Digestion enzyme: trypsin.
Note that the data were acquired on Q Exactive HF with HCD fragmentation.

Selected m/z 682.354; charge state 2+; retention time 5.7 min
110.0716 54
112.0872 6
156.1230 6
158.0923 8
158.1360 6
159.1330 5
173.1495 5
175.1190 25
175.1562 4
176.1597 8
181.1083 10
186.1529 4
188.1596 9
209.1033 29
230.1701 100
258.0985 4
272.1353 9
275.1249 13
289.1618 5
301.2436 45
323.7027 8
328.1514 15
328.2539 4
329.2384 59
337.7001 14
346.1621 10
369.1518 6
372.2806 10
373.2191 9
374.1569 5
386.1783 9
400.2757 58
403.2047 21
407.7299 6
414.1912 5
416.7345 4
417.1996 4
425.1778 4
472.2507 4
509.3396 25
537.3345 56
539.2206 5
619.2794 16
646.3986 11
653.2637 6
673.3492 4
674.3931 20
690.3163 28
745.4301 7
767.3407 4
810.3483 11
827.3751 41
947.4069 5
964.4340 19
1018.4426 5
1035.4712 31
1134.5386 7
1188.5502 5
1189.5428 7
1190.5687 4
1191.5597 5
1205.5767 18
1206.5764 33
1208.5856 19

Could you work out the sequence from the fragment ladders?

The precursor, m/z 682.354 with charge state 2+, has neutral mass 1362.693 Da.

y series from the C-terminal end, starting value H2O + H+ (19.018):
y1 175.1190: +156.1012 = R
y2 289.1618: +114.0428 = N
y3 403.2047: +114.0429 = N
y5 619.2794: +216.0747 = a gap consistent with D + T, or E + S
y6 690.3163: +71.0369 = A
y7 827.3751: +137.0588 = H
y8 964.4340: +137.0589 = H
y9 1035.4712: +71.0372 = A
Mass difference, last y ion to MH+: 328.23 = V with the terminal +229.16

With a proton (1.007) as the starting point, the b ladder from the N-terminus reads:
b1 329.2384: +328.2311 = V with the terminal +229.16
b2 400.2757: +71.0373 = A
b3 537.3345: +137.0588 = H
b4 674.3931: +137.0586 = H
b5 745.4301: +71.0370 = A

Putting the steps together: [TMT6plex]-VAHHA<216.0747>NNR. This is not a full sequence.

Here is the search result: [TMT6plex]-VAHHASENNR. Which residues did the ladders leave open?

216.0747: SE, 216.075 by calculation
Calculated mass 1362.696 Da; observed 1362.693 Da.

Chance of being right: 99%
Identified fragments: 230.1701 intact tag, 329.2384 b1, 400.2757 b2, 537.3345 b3, 110.0716 imm(H), 301.2436 a1, 827.3751 y7, 1035.4712 y9, 209.1033 internal AH, 690.3163 y6, 509.3396 a3, 175.1190 y1, 403.2047 y3, 674.3931 b4, 964.4340 y8, 619.2794 y5, 275.1249 internal HH, 646.3986 a4, 810.3483 y7-NH3, 181.1083 internal AH-CO, 346.1621 internal AHH, 372.2806 a2, 272.1353 y2-NH3, 373.2191 b5 2+, 386.1783 y3-NH3, 158.0923 y1-NH3, 745.4301 b5, 407.7299 b6-H2O 2+, 112.0872 imm(R-NH3), 289.1618 y2, 414.1912 y7 2+, 947.4069 y8-NH3, 1018.4426 y9-NH3, 472.2507 b7-H2O 2+, 417.1996 internal AHHA, 425.1778 internal HASE, 416.7345 b6 2+, 673.3492 prec-H2O 2+